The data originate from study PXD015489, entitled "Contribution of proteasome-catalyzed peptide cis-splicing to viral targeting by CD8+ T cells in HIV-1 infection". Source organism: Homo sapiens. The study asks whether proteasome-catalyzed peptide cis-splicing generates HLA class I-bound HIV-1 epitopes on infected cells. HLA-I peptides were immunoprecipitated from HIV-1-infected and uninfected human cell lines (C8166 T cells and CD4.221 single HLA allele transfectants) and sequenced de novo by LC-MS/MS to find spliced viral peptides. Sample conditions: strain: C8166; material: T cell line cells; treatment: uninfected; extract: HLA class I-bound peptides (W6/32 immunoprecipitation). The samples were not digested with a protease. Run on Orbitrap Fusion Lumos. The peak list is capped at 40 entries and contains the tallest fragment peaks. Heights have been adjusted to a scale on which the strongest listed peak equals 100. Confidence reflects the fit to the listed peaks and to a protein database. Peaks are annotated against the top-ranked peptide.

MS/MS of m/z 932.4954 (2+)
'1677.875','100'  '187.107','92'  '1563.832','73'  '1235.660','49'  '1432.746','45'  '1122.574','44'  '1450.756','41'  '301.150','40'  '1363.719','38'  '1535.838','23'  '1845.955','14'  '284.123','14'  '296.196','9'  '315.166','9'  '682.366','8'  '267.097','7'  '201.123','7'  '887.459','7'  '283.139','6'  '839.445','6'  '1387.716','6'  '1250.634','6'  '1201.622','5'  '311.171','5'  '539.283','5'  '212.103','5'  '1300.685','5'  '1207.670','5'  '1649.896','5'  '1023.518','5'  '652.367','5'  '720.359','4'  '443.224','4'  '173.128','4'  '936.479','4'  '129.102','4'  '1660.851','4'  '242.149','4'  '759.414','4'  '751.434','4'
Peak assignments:
y2 187.107
y3 301.150
y12 1300.685
y13 1387.716
b2 201.123
b8 936.479
b9 1023.518
b10 1122.574
b11 1235.660
b12 1363.719
b12++ 682.366
b13 1450.756
b14 1563.832
b15 1677.875
b15++ 839.445
y3-H2O 283.139
y3-NH3 284.123
b3-H2O 296.196
b13-H2O 1432.746
b15-NH3 1660.851
a2 173.128
a11 1207.670
a14 1535.838
internal-NP 212.103
internal-LQ 242.149
internal-SIN 315.166
internal-QSIN 443.224
First choice: ISIYSSERSVLQSINPA
Estimated confidence: firm
Alternative assignments: none
Precursor mass error: +1.3 ppm; Explained intensity: 90%; Protein match: Semaphorin-7A (SEMA7A, O75326); Protein's organism: Homo sapiens; Precursor neutral mass: 1862.976 Da